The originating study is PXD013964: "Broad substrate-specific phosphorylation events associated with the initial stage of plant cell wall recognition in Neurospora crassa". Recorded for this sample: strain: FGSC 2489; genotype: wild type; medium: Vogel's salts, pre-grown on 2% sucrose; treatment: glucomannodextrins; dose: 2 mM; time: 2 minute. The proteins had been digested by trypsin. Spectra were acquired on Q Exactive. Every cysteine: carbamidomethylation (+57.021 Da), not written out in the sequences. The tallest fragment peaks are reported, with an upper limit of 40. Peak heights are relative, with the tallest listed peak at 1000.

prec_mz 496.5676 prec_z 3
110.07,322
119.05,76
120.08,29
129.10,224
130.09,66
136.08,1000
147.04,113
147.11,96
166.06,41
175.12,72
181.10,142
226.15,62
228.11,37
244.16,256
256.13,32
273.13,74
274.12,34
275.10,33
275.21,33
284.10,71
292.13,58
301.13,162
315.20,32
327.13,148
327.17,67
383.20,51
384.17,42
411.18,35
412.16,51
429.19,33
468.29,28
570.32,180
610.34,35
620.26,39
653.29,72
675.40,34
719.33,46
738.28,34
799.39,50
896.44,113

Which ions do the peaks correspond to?
147.11 [y1+ +K]; 244.16 [y2+ +P]; 315.20 [y3+ +A]; 570.32 [y6+ +PSA]; 799.39 [y9+ +GGD]; 896.44 [y10+ +P]; 292.13 [b2+ +YQ]; 129.10 [y1-H2O+]; 130.09 [y1-NH3+]; 226.15 [y2-H2O+]; 274.12 [b2-H2O+]; 275.10 [b2-NH3+]; 256.13 [int(PSA)]; 273.13 [int(YH-CO)]; 301.13 [int(YH)]; 327.13 [int(PGGD)]; 327.17 [int(PSAA)]; 429.19 [int(QYH)]; 110.07 [Imm-H]; 136.08 [Imm-Y]

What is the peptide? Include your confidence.
YQYHPGGDPSAAPK, almost certain

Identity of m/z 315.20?
The ion at m/z 315.20 is y3+, corresponding to the last 3 residues (APK), charge 1+.

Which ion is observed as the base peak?
m/z 136.08: Imm-Y, the immonium ion of tyrosine.